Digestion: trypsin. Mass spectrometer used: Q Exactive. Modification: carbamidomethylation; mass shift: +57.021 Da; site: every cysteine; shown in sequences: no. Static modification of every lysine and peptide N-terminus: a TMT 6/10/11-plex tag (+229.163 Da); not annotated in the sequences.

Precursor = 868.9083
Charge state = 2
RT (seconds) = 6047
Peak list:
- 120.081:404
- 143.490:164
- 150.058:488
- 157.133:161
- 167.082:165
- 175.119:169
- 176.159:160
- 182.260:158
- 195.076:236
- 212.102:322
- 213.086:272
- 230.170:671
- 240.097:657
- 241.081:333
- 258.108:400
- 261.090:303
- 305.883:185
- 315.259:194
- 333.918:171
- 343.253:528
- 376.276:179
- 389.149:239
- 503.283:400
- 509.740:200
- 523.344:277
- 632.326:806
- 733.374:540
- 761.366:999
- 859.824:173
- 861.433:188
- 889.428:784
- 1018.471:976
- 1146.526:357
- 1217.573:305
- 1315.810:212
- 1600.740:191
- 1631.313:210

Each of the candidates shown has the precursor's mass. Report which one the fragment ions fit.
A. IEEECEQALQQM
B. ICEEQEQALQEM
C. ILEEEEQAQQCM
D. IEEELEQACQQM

Answer: B, ICEEQEQALQEM.

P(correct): 99%
Peak assignments: b4+ = 761.37, b6+ = 1018.47, b3+ = 632.33, b5+ = 889.43, cleaved tag = 230.17, internal-EQ-H2O = 240.10, a4+ = 733.37, b1+ = 343.25, y1+ = 150.06, internal-EQ = 258.11, b2+ = 503.28, b7+ = 1146.53, b8+ = 1217.57, y2-H2O+ = 261.09, y3-H2O+ = 389.15, a1+ = 315.26, a5+ = 861.43